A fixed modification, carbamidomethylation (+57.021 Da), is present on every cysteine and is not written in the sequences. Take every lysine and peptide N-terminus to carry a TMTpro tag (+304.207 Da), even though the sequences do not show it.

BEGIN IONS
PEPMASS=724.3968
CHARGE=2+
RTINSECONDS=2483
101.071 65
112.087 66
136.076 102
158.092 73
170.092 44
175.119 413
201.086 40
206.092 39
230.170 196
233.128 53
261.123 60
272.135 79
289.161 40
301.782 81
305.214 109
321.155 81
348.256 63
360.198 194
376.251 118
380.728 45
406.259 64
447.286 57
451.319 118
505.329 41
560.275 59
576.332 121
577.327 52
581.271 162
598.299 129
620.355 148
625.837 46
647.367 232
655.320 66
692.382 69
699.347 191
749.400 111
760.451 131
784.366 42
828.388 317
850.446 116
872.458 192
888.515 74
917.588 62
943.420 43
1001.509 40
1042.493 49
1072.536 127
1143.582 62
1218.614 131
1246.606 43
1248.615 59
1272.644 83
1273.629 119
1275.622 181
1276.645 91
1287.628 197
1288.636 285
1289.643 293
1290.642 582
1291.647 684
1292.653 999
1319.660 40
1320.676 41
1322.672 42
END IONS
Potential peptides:
#1 AAEALQAEANR (99%)
PTMs: only the fixed ones
Elemental formula: C54[13C]7H103N17[15N]2O21
Theoretical neutral mass: 1446.7751 Da
Error: +2.7 ppm
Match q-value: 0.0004
Observed mass: 1446.779 Da
Peak assignments:
- Q immonium, 101.071
- R-NH3 immonium, 112.087
- y1-NH3, 158.092
- y1, 175.119
- y2-NH3, 272.135
- y2, 289.161
- whole tag, 305.214
- a1, 348.256
- y3, 360.198
- b1, 376.251
- b2, 447.286
- y5, 560.275
- b3, 576.332
- b4, 647.367
- b5, 760.451
- y8, 872.458
- b6, 888.515
- y10, 1072.536
Apparently also in the isolation window: TVDETPYYR, charge 2, m/z 724.38; its peaks: b2 505.329, y4 598.299, b3 620.355, y5 699.347, b4 749.400, y6 828.388, b5 850.446, y7 943.420, b8 1273.629

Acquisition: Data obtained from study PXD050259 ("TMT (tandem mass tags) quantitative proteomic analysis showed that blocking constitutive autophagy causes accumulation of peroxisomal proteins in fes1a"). The sample is from Arabidopsis thaliana. Sample conditions: material: seedlings; medium: MS solid medium. Digestion protease: trypsin. For these measurements the instrument was Q Exactive HF and fragmentation was done by HCD.